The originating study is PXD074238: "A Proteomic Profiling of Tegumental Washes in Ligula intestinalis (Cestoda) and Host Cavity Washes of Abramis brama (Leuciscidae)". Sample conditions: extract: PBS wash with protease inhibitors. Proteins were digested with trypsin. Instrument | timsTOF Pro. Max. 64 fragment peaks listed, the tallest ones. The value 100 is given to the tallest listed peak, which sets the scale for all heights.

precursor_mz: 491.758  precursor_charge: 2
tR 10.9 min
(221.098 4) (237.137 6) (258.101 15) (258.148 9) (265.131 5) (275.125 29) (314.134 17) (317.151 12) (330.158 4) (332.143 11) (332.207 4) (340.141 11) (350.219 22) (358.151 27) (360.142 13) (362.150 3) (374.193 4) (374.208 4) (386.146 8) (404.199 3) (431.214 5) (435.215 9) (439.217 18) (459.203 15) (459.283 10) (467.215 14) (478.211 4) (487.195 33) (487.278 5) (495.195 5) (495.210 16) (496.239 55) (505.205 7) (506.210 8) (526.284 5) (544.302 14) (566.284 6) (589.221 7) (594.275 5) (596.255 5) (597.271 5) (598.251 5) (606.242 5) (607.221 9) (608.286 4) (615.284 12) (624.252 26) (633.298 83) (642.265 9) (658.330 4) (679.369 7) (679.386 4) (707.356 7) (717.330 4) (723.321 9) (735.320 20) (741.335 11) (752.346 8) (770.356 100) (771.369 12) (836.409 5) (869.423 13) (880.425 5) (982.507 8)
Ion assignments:
| m/z | ion |
|---|---|
| 439.217 | y_3 |
| 496.239 | y_4 |
| 633.298 | y_5 |
| 317.151 | y_5++ |
| 770.356 | y_6 |
| 869.423 | y_7 |
| 435.215 | y_7++ |
| 350.219 | b_3 |
| 487.278 | b_4 |
| 544.302 | b_5 |
| 707.356 | b_6 |
| 836.409 | b_7 |
| 258.148 | y_2-H2O |
| 615.284 | y_5-H2O |
| 752.346 | y_6-H2O |
| 332.207 | b_3-H2O |
| 526.284 | b_5-H2O |
| 459.283 | a_4 |
| 679.369 | a_6 |
| 982.507 | prec |
| 275.125 | internal-HH |
| 332.143 | internal-HHG |
| 358.151 | internal-HGY |
| 374.193 | internal-VHH |
| 431.214 | internal-VHHG |
| 487.195 | internal-HGYE |
| 495.210 | internal-HHGY |
Best match: IVHHGYEK, probability 0.99
Modified residues: none; Molecular formula: C45H67N13O12; Theoretical neutral mass: 981.5032 Da; Intensity explained: 64%; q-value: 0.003; Termini: one end was not made by the enzyme